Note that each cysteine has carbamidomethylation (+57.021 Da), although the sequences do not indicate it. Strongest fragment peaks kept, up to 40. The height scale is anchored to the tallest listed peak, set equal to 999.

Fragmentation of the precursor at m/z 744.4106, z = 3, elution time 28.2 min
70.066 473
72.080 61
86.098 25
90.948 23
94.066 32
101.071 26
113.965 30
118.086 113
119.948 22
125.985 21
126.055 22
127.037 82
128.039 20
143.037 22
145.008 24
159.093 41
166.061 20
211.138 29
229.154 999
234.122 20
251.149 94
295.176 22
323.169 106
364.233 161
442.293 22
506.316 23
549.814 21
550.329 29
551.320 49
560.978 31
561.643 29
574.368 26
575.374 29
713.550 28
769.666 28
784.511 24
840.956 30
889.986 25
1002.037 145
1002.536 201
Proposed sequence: LHLPLPLVQSWMHQPPQPL [0.90]
Formula: C106H163N27O24S
Monoisotopic mass: 2230.2085 Da
Precursor mass error: +0.7 ppm
Matched intensity: 78%
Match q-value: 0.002
Neutral mass: 2230.210 Da
Specificity: one end was not made by the enzyme
Order not shown by the fragments: L1-H2, P4-L5, P6-L7, S10-Q14, P15-Q17, P18-L19
Assigned peaks: 229.154: y2, 551.320: y5, 251.149: b2, 364.233: b3, 574.368: b5, 784.511: b7, 442.293: b8^2+, 506.316: b9^2+, 840.956: b14^2+, 1002.037: b17^2+, 323.169: int. QPP, 70.066: imm(P), 72.080: imm(V), 86.098: imm(L/I), 101.071: imm(Q), 159.093: imm(W), 1002.536: b17^2+ iso1

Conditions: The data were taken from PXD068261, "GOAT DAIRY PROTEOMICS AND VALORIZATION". The sample material stems from Capra hircus. Recorded for this sample: strain: Murciano-Granadina; material: mature milk whey; time: full lactation; method: reversed-phase LC-MS/MS, positive mode, Q-TOF. The sample was digested using trypsin.